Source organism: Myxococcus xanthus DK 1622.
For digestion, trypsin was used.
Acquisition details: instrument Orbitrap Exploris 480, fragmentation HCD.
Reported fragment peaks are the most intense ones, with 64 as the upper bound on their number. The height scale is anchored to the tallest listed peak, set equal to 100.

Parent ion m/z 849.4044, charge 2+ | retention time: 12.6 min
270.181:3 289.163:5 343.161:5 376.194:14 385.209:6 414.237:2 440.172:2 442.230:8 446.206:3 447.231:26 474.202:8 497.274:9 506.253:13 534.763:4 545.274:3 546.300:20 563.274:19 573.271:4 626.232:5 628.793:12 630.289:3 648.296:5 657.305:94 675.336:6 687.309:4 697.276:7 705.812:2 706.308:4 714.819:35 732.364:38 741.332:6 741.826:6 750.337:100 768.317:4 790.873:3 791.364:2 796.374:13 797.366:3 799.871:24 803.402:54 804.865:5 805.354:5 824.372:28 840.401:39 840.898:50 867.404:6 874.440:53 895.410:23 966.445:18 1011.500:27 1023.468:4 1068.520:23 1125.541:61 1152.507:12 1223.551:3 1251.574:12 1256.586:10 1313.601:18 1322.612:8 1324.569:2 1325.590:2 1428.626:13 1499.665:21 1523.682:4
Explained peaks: 270.181 is b3, 289.163 is y2, 343.161 is VADG internal, 376.194 is y3, 385.209 is b4, 414.237 is a5, 442.230 is b5, 447.231 is y4, 506.253 is y10^2, 534.763 is y11^2, 545.274 is a6, 546.300 is y5, 563.274 is y12^2, 573.271 is b6, 628.793 is y13^2, 630.289 is b7, 648.296 is y14-18^2, 657.305 is y14^2, 675.336 is y6, 687.309 is b8, 705.812 is y15-18^2, 706.308 is y15-17^2, 714.819 is y15^2, 732.364 is y7, 741.332 is y16-18^2, 741.826 is y16-17^2, 750.337 is y16^2, 790.873 is y17-18^2, 791.364 is y17-17^2, 796.374 is a9, 799.871 is y17^2, 803.402 is y8, 824.372 is b9, 840.401 is prec-18^2, 840.898 is prec-17^2, 874.440 is y9, 895.410 is b10, 966.445 is b11, 1011.500 is y10, 1023.468 is b12, 1068.520 is y11, 1125.541 is y12, 1152.507 is b13, 1251.574 is b14, 1256.586 is y13, 1313.601 is y14, 1322.612 is b15, 1428.626 is y15, 1499.665 is y16, 1523.682 is b17
Peptide candidates:
1. VVADGMGGHAAGEVASNR [very high]
Error: -0.5 ppm
Matched intensity: 94%
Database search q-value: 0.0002
Protein's organism: Myxococcus xanthus
Specificity: one end was not made by the enzyme
Residues whose order the peaks leave open: none